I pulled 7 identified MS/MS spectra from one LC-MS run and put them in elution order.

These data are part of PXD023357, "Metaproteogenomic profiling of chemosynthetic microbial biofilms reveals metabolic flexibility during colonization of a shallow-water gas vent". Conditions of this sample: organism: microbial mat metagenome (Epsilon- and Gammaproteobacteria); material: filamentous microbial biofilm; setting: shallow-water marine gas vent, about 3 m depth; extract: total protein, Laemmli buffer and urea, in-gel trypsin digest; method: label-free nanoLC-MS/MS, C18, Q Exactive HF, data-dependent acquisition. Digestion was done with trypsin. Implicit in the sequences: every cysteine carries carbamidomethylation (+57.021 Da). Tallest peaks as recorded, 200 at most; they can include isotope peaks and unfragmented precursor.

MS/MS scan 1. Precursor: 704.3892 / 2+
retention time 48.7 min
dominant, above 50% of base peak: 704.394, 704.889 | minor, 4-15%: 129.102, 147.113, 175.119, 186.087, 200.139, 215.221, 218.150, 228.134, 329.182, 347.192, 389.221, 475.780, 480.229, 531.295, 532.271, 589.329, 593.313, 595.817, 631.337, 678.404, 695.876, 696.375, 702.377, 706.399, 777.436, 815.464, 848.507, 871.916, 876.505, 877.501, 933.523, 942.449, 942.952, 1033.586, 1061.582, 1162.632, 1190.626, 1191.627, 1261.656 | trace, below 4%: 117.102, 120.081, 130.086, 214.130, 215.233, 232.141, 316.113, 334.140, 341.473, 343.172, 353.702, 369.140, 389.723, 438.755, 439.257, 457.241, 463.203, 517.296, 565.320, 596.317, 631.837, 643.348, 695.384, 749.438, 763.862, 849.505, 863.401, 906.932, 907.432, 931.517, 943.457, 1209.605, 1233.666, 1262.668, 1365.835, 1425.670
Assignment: GREHILAVGQEAK
ID confidence: 99%
PTMs: none
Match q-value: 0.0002
Fragment annotation: 147.113 (y1); 218.150 (y2); 347.192 (y3); 532.271 (y5); 631.337 (y6); 702.377 (y7); 815.464 (y8); 214.130 (b2); 343.172 (b3); 480.229 (b4); 593.313 (b5); 706.399 (b6); 353.702 (b6^2); 777.436 (b7); 389.221 (b7^2); 876.505 (b8); 438.755 (b8^2); 933.523 (b9); 1061.582 (b10); 531.295 (b10^2); 1190.626 (b11); 595.817 (b11^2); 1261.656 (b12); 129.102 (y1-18); 130.086 (y1-17); 200.139 (y2-18); 329.182 (y3-18); 457.241 (y4-18); 463.203 (b4-17); 565.320 (a5); 678.404 (a6); 749.438 (a7); 848.507 (a8); 1033.586 (a10); 1162.632 (a11); 1233.666 (a12); 695.384 (parent-18^2); 695.876 (parent-17^2); 186.087 (internal GQ); 228.134 (internal AVG); 389.723 (b7^2+i); 439.257 (b8^2+i); 596.317 (b11^2+i); 696.375 (parent-17^2+i); 849.505 (a8+i); 877.501 (b8+i); 1191.627 (b11+i); 1262.668 (b12+i)

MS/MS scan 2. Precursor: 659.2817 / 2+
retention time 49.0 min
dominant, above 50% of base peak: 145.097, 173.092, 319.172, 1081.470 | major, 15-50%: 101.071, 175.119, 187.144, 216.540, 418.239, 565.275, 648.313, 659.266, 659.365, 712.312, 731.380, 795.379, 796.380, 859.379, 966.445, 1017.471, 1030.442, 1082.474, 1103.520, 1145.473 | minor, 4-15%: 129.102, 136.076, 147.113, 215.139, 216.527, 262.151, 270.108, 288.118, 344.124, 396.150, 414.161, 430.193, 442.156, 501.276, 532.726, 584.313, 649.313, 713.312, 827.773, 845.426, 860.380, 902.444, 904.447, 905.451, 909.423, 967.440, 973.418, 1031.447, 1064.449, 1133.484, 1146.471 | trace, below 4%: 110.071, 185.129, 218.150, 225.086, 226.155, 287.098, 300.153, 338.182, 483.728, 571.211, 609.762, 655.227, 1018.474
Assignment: TADGNFM(+15.99)M(+15.99)VGSR
ID confidence: 99%
PTMs: oxidation on M7 and oxidation on M8
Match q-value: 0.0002
Fragment annotation: 175.119 (y1); 262.151 (y2); 319.172 (y3); 418.239 (y4); 565.275 (y5); 712.312 (y6); 859.379 (y7); 430.193 (y7^2); 973.418 (y8); 1030.442 (y9); 1145.473 (y10); 173.092 (b2); 288.118 (b3); 501.276 (y5-64); 648.313 (y6-64); 795.379 (y7-64); 909.423 (y8-64); 966.445 (y9-64); 1081.470 (y10-64); 270.108 (b3-18); 442.156 (b5-17); 145.097 (a2); 287.098 (internal DGN); 649.313 (y6-64+i); 713.312 (y6+i); 796.380 (y7-64+i); 860.380 (y7+i); 967.440 (y9-64+i); 1031.447 (y9+i); 1082.474 (y10-64+i); 1146.471 (y10+i)

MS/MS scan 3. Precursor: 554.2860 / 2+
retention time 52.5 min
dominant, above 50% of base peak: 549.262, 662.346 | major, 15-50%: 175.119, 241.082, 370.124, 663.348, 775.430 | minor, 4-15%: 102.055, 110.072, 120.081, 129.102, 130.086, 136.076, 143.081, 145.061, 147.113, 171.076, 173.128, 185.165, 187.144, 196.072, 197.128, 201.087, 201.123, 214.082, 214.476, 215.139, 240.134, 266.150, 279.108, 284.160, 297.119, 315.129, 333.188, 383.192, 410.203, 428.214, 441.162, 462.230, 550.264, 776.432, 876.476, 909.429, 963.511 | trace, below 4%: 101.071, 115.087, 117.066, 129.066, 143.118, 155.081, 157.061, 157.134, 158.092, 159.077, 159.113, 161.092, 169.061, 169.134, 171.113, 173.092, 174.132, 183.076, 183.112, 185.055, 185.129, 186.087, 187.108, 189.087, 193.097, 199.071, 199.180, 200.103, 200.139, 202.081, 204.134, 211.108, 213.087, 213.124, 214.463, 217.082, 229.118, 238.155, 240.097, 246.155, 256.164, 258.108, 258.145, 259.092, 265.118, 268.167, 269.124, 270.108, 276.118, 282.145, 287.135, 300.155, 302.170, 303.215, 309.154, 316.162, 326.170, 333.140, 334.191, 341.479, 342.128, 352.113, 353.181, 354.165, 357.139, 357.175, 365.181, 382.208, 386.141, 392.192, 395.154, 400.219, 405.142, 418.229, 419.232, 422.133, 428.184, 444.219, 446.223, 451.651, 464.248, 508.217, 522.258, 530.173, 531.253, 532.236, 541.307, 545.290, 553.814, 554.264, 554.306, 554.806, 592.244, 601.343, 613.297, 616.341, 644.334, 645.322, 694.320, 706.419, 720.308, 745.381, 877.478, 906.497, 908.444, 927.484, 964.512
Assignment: GSSTLISESAR
ID confidence: 99%
PTMs: none
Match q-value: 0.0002
Fragment annotation: 175.119 (y1); 246.155 (y2); 333.188 (y3); 462.230 (y4); 549.262 (y5); 662.346 (y6); 775.430 (y7); 876.476 (y8); 963.511 (y9); 145.061 (b2); 333.140 (b4); 446.223 (b5); 158.092 (y1-17); 316.162 (y3-17); 444.219 (y4-18); 531.253 (y5-18); 532.236 (y5-17); 644.334 (y6-18); 645.322 (y6-17); 214.082 (b3-18); 315.129 (b4-18); 428.214 (b5-18); 117.066 (a2); 418.229 (a5); 159.077 (internal SA); 161.092 (internal ST-28); 171.076 (internal ST-18); 173.128 (internal IS-28); 183.112 (internal IS-18); 187.144 (internal TL-28); 189.087 (internal ST); 197.128 (internal TL-18); 199.071 (internal SE-18); 201.123 (internal IS); 215.139 (internal TL); 217.082 (internal SE); 258.108 (internal SST-18); 276.118 (internal SST); 284.160 (internal STL-18); 302.170 (internal STL); 102.055 (imm. E); 174.132 (internal IS-28+i); 334.191 (y3+i); 419.232 (a5+i); 550.264 (y5+i); 663.348 (y6+i); 776.432 (y7+i); 877.478 (y8+i); 964.512 (y9+i)

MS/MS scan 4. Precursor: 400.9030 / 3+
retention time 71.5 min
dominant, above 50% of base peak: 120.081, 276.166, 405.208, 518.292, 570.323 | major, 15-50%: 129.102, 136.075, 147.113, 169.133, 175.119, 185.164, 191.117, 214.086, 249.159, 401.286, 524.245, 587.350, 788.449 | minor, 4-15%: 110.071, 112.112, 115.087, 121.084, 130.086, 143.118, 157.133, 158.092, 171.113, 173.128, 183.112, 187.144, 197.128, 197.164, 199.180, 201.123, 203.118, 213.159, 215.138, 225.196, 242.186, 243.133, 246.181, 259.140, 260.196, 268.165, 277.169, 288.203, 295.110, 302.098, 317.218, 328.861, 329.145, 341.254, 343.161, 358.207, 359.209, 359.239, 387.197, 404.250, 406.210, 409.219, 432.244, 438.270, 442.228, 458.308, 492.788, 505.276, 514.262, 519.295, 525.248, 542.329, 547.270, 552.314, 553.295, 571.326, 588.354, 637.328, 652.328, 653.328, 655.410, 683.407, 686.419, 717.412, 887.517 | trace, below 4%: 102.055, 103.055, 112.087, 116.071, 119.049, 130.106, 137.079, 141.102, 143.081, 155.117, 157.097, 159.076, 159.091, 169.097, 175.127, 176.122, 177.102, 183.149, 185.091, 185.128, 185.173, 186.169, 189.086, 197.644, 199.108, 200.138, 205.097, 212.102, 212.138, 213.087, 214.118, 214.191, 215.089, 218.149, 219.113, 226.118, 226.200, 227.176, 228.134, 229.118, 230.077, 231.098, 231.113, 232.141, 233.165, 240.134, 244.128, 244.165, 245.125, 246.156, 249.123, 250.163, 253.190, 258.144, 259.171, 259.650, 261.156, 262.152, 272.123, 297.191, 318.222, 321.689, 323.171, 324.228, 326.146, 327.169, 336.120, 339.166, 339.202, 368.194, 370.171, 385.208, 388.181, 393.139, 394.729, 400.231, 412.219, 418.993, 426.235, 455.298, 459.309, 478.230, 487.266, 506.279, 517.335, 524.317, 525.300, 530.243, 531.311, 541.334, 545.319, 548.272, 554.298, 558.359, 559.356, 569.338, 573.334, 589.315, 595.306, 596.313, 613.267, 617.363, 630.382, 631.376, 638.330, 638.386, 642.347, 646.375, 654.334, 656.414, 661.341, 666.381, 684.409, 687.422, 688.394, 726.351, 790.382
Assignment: KIVNDLIETR
ID confidence: 99%
PTMs: none
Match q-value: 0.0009
Fragment annotation: 175.119 (y1); 276.166 (y2); 405.208 (y3); 518.292 (y4); 259.650 (y4^2); 631.376 (y5); 358.207 (y9^3); 242.186 (b2); 341.254 (b3); 455.298 (b4); 570.323 (b5); 683.407 (b6); 158.092 (y1-17); 259.140 (y2-17); 387.197 (y3-18); 388.181 (y3-17); 324.228 (b3-17); 438.270 (b4-17); 552.314 (b5-18); 553.295 (b5-17); 666.381 (b6-17); 505.276 (b9-17^2); 214.191 (a2); 542.329 (a5); 655.410 (a6); 329.145 (internal VND); 343.161 (internal NDL); 442.228 (internal IVND); 102.055 (imm. E); 112.087 (imm. R-17); 176.122 (y1+i); 277.169 (y2+i); 406.210 (y3+i); 519.295 (y4+i); 554.298 (b5-17+i); 571.326 (b5+i); 656.414 (a6+i); 684.409 (b6+i)

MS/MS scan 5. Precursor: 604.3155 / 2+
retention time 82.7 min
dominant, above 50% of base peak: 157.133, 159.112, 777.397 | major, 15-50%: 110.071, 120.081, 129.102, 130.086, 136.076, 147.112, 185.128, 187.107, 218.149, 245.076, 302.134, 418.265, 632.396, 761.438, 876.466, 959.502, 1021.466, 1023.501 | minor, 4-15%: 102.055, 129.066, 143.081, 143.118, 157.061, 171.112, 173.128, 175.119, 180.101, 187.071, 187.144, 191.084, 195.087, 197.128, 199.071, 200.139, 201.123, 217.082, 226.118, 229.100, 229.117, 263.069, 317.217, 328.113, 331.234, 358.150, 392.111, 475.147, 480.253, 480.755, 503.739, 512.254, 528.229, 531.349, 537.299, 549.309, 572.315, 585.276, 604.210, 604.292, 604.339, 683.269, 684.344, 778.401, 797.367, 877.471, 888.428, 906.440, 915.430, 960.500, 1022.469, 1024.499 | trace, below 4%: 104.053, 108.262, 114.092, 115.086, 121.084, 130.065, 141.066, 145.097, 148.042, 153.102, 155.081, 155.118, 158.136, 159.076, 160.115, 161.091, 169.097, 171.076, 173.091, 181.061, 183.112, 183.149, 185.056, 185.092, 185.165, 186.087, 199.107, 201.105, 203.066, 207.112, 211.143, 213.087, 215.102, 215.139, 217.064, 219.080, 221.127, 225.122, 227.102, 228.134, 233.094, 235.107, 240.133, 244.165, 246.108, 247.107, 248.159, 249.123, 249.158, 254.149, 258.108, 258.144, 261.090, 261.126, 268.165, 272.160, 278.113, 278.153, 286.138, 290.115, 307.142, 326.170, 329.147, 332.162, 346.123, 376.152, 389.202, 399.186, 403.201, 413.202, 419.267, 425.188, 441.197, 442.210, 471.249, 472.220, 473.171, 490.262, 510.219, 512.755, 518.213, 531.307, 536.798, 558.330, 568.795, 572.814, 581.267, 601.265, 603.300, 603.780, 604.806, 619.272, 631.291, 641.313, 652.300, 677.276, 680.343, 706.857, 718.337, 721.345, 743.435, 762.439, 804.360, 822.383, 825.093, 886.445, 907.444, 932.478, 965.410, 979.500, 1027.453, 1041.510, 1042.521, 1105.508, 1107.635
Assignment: ALM(+15.99)DETISLAK
ID confidence: 99%
PTMs: oxidation on M3
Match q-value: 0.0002
Fragment annotation: 147.112 (y1); 218.149 (y2); 331.234 (y3); 418.265 (y4); 531.349 (y5); 632.396 (y6); 761.438 (y7); 876.466 (y8); 1023.501 (y9); 512.254 (y9^2); 568.795 (y10^2); 185.128 (b2); 332.162 (b3); 677.276 (b6); 129.102 (y1-18); 130.086 (y1-17); 200.139 (y2-18); 201.123 (y2-17); 743.435 (y7-18); 959.502 (y9-64); 480.253 (y9-64^2); 503.739 (y9-17^2); 536.798 (y10-64^2); 268.165 (b3-64); 157.133 (a2); 572.315 (parent-64^2); 254.149 (internal SLA-18); 272.160 (internal SLA); 328.113 (internal DET-18); 346.123 (internal DET); 376.152 (internal LM(+15.99)D); 392.111 (internal M(+15.99)DE); 102.055 (imm. E); 104.053 (imm. M); 158.136 (a2+i); 419.267 (y4+i); 480.755 (y9-64^2+i); 512.755 (y9^2+i); 572.814 (parent-64^2+i); 762.439 (y7+i); 877.471 (y8+i); 960.500 (y9-64+i); 1024.499 (y9+i)

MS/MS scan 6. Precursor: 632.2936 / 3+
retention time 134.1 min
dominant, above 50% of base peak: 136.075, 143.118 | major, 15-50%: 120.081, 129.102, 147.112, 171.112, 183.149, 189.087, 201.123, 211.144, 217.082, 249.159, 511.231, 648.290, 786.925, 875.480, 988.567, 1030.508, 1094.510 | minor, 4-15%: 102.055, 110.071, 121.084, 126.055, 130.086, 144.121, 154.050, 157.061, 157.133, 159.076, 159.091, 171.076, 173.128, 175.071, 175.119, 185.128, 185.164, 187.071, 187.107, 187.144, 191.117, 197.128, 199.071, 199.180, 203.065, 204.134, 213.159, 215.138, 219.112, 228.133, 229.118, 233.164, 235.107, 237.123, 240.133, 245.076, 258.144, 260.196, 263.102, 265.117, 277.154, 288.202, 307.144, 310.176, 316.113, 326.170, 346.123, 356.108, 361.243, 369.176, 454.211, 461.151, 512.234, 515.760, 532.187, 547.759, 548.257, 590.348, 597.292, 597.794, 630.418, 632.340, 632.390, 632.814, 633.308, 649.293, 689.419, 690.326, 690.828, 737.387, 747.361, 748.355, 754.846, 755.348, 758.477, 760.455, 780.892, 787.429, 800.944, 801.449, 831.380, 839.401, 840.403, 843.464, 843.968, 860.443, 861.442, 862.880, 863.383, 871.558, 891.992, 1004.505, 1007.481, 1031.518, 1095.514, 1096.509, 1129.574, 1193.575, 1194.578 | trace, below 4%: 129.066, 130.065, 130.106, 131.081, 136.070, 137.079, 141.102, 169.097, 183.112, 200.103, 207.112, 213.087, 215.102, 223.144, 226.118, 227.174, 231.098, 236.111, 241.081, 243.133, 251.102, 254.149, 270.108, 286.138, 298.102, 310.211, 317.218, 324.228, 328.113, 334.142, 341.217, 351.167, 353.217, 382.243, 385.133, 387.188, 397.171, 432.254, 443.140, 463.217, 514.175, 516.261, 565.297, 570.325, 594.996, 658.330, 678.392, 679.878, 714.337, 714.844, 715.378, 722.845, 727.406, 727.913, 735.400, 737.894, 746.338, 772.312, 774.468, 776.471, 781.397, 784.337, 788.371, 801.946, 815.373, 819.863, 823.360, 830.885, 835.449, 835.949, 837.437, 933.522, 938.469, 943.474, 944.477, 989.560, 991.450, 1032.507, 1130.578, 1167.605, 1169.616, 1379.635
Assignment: GISEEDAVSM(+15.99)IVHGFCK
ID confidence: 99%
PTMs: oxidation on M10
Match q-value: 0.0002
Fragment annotation: 147.112 (y1); 307.144 (y2); 454.211 (y3); 511.231 (y4); 648.290 (y5); 747.361 (y6); 860.443 (y7); 1007.481 (y8); 1094.510 (y9); 547.759 (y9^2); 1193.575 (y10); 597.292 (y10^2); 1379.635 (y12); 690.326 (y12^2); 754.846 (y13^2); 862.880 (y15^2); 171.112 (b2); 258.144 (b3); 387.188 (b4); 129.102 (y1-18); 130.086 (y1-17); 943.474 (y8-64); 1030.508 (y9-64); 515.760 (y9-64^2); 1129.574 (y10-64); 565.297 (y10-64^2); 658.330 (y12-64^2); 722.845 (y13-64^2); 746.338 (y13-17^2); 830.885 (y15-64^2); 240.133 (b3-18); 369.176 (b4-18); 143.118 (a2); 286.138 (internal DAV); 298.102 (internal EDA-18); 316.113 (internal EDA); 328.113 (internal SEE-18); 334.142 (internal VSM(+15.99)); 346.123 (internal SEE); 461.151 (internal SEED); 102.055 (imm. E); 110.071 (imm. H); 120.081 (imm. F); 121.084 (imm. F+i); 130.106 (y1-18+i); 144.121 (a2+i); 512.234 (y4+i); 516.261 (y9-64^2+i); 548.257 (y9^2+i); 597.794 (y10^2+i); 649.293 (y5+i); 690.828 (y12^2+i); 755.348 (y13^2+i); 831.380 (y15-64^2+i); 861.442 (y7+i); 863.383 (y15^2+i); 944.477 (y8-64+i); 1031.518 (y9-64+i); 1095.514 (y9+i); 1096.509 (y9+2i); 1130.578 (y10-64+i); 1194.578 (y10+i)

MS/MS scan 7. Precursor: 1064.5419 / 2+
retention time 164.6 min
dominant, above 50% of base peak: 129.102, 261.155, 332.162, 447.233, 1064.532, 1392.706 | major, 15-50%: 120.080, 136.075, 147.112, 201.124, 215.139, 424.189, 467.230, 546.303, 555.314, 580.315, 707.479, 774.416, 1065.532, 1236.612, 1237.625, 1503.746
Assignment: LAM(+15.99)YLQGVESVFDIVWNK
ID confidence: 90%
PTMs: oxidation on M3
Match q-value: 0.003
Fragment annotation: 147.112 (y1); 261.155 (y2); 447.233 (y3); 546.303 (y4); 774.416 (y6); 1236.612 (y10); 1392.706 (y12); 332.162 (b3); 129.102 (y1-18); 1503.746 (y13-17); 1064.532 (parent^2); 424.189 (internal M(+15.99)YL); 120.080 (imm. F); 136.075 (imm. Y); 1237.625 (y10+i)